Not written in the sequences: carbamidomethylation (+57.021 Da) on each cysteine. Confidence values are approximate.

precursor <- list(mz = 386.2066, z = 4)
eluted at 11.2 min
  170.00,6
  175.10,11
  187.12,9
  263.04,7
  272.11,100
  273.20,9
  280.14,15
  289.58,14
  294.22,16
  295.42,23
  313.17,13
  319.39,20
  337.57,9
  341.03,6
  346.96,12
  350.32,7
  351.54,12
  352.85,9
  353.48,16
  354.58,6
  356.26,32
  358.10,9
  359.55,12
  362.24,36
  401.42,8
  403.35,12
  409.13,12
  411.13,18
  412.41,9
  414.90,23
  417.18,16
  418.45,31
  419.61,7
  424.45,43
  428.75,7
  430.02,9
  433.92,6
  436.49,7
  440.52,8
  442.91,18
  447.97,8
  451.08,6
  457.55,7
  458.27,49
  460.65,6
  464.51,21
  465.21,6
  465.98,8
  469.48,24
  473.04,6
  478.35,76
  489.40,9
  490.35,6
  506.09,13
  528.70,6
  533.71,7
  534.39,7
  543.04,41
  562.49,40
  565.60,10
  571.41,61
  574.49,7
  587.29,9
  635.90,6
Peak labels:
mz,ion
175.10,y1 +R
272.11,y2 +P
401.42,y3 +E
458.27,y4 +G
587.29,y5 +E
506.09,y9^2
574.49,y10^2 +H
294.22,b2 +RH
442.91,b7^2
478.35,b8^2 +A
543.04,b9^2 +E
362.24,b9^3
571.41,b10^2 +G
635.90,b11^2 +E
424.45,b11^3
562.49,b10-H2O^2
Candidate: RHTHRPVAEGEPR
Confidence: high
Mods: none | Elemental formula: C64H104N26O19 | Precursor mass error: +0.1 ppm | Explained intensity: 49% | Cleavages seen: 9 of 12 | Measured neutral mass: 1540.797 Da | Stretches of unproven order: R1-H2, R5-V7

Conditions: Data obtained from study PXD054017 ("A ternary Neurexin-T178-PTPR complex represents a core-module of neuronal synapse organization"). The study covers Mus musculus and Rattus norvegicus. Sample conditions: material: brain membrane fraction; treatment: affinity purification with anti-GBRG2; method: Orbitrap Elite, CID top10. Proteins were digested with trypsin. Expect fragment mass errors of up to 0.5 m/z.